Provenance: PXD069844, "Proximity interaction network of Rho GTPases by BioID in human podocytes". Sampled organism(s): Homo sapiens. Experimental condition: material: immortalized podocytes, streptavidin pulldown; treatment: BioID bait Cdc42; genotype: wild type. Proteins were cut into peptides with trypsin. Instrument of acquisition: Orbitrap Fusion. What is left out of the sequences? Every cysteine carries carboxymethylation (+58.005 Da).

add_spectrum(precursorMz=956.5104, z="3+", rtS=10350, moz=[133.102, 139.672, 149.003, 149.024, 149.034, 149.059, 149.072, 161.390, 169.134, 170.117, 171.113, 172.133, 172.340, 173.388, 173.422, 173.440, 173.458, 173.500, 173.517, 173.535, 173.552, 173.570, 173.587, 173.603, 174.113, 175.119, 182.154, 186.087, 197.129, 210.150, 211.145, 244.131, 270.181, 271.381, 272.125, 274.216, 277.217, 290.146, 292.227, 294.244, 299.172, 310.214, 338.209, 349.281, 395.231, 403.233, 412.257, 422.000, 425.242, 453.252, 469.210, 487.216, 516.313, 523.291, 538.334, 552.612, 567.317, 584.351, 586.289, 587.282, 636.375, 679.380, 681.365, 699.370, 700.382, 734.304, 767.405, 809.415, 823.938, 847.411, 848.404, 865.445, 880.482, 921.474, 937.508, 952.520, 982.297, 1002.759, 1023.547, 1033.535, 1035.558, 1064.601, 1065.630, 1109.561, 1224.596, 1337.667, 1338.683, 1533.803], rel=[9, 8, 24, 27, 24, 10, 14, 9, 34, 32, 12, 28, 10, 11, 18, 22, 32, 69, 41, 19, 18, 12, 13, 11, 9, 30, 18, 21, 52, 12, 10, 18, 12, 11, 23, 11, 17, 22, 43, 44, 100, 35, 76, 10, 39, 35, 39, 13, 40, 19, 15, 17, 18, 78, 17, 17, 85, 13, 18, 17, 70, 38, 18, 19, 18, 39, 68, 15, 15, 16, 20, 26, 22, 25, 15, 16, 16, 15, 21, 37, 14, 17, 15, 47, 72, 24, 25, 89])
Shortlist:
  (pyro)-QILGQLDGGSVAVLPVIDSTNQYLLDR - confident, 99%
Chemical formula: C127H207N33O42; Calculated mass: 2866.5076 Da; Matched intensity: 47%; Bonds covered: 16 of 26; Protein's organism: Escherichia coli; Observed mass: 2866.509 Da; Stretches of unproven order: Q1-L3, D7-G9, S10-V13, P15-V16, S19-T20, N21-Q22
Matched peaks:
m/z 175.12: y1
m/z 197.13: a2
m/z 244.13: GSV internal
m/z 270.18: VAV internal
m/z 290.15: y2
m/z 299.17: LGQ internal
m/z 310.21: a3
m/z 338.21: b3
m/z 395.23: b4
m/z 403.23: y3
m/z 412.26: ILGQ internal
m/z 425.24: PVID internal
m/z 516.31: y4
m/z 523.29: b5
m/z 636.38: b6
m/z 679.38: y5
m/z 767.41: y13 2+
m/z 823.94: y14 2+
m/z 848.40: b9-NH3
m/z 865.45: b9
m/z 921.47: y7
m/z 1033.54: b11-H2O
m/z 1109.56: y9
m/z 1224.60: y10
m/z 1337.67: y11
m/z 1533.80: y13